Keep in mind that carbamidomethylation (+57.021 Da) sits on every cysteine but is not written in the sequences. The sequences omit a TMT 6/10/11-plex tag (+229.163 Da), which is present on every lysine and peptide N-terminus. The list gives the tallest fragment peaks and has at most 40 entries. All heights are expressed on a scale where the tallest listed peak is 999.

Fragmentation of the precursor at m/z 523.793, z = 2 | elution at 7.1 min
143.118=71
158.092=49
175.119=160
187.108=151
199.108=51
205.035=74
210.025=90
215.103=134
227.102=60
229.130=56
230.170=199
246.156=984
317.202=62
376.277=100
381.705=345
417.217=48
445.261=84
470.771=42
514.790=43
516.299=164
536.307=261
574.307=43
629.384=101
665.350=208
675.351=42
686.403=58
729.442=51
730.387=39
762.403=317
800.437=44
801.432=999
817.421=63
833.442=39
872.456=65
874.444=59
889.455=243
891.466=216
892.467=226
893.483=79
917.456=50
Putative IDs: {"SQALGDAR": "99%"}
Matched intensity: 49%
Backbone bonds with an ion: 7 of 7
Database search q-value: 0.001
Protein: Heat shock protein 90C (HSP90C, Q66T67)
Protein positions: 675-682
Taxon: Chlamydomonas reinhardtii
Observed mass: 1045.571 Da
Stretches of unproven order: none
Matched peaks: 158.092 -> y1-17, 175.119 -> y1, 229.130 -> y2-17, 230.170 -> cleaved tag, 246.156 -> y2, 317.202 -> b1, 445.261 -> b2, 514.790 -> parent-18^2+, 516.299 -> b3, 629.384 -> b4, 686.403 -> b5, 730.387 -> y7, 801.432 -> b6

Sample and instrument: Species of origin: Chlamydomonas reinhardtii. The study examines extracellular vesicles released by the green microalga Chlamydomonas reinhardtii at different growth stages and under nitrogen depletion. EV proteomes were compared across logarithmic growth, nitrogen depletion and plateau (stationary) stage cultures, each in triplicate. The sample: material: extracellular vesicles from culture medium. Enzyme used for proteolysis: trypsin. Spectra were acquired by HCD fragmentation; the instrument was Orbitrap Fusion.